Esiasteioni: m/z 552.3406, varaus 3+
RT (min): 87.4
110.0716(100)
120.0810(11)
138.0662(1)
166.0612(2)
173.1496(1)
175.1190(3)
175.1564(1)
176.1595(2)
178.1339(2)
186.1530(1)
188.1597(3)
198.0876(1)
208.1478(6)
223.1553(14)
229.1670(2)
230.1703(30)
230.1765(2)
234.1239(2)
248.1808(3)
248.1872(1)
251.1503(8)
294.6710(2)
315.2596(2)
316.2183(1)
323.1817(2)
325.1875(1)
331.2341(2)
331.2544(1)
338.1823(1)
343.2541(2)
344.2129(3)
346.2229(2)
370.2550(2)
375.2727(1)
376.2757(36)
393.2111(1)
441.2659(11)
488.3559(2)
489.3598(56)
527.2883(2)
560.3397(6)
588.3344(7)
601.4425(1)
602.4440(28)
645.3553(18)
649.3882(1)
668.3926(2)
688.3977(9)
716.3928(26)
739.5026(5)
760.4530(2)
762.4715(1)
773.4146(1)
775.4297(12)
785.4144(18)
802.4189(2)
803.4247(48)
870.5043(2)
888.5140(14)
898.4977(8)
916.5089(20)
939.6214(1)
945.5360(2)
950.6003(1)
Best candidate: (tmt)-PNFGASLHILK(tmt) [0.99]
Modifications: a TMT 6/10/11-plex tag on the N-terminus and a TMT 6/10/11-plex tag on K11
Elemental formula: C72[13C]8H129N17[15N]2O18
Theoretical neutral mass: 1653.9972 Da
Precursor error: +1.7 ppm
Intensity explained: 87%
Protein match: Galactocerebrosidase (GALC, P54803)
Protein positions: 89-99
Measured neutral mass: 1654.000 Da
Assignments: [(110.0716, "immonium H"), (120.0810, "immonium F"), (223.1553, "int LH-CO"), (230.1703, "cleaved tag"), (251.1503, "int LH"), (338.1823, "int SLH"), (370.2550, "y4^2+"), (376.2757, "y1"), (441.2659, "b2"), (489.3598, "y2"), (527.2883, "b8^2+"), (560.3397, "a3"), (588.3344, "b3"), (602.4440, "y3"), (645.3553, "b4"), (688.3977, "a5"), (716.3928, "b5"), (739.5026, "y4"), (775.4297, "a6"), (785.4144, "b6-H2O"), (803.4247, "b6"), (888.5140, "a7"), (898.4977, "b7-H2O"), (916.5089, "b7"), (939.6214, "y6")]

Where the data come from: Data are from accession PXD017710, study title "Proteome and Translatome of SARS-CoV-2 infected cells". The sample derives from Homo sapiens. Experimental condition: run type: fraction series; material: cells; fraction: 8. The sample was digested using trypsin. Instrument: Q Exactive HF (fragmentation by HCD).